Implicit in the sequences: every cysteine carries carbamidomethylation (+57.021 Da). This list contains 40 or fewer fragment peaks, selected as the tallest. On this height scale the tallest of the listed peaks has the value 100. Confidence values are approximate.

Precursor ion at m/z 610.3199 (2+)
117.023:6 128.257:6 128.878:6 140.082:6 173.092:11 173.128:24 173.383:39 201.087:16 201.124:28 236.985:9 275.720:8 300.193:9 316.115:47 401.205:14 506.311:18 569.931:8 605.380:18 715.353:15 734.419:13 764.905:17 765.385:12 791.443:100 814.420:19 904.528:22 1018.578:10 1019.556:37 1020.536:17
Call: AEDIGEVFALR (confidence 99%)
PTMs: none; Formula: C54H86N14O18; Precursor error: +0.7 ppm; Intensity explained: 53%; Bond coverage: 6 of 10; Protein match: HTH-type transcriptional regulator McbR (mcbR2, A0A0D8FVQ8); Neutral mass: 1218.625 Da
Peak labels: a2 173.092, b2 201.087, b3 316.115, y4 506.311, y5 605.380, y6 734.419, y7 791.443, y8 904.528, y9 1019.556

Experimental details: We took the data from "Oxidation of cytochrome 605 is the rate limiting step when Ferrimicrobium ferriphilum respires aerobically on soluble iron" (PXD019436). Source organism: Ferrimicrobium acidiphilum DSM 19497. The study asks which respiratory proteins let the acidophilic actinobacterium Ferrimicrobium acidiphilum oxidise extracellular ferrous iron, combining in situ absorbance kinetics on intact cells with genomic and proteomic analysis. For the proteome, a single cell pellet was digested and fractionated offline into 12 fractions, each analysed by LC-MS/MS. Experimental condition: strain: DSM 19497; material: cells. Digestion of the proteins employed trypsin. The instrument in this experiment was Orbitrap Fusion; ions were fragmented by HCD.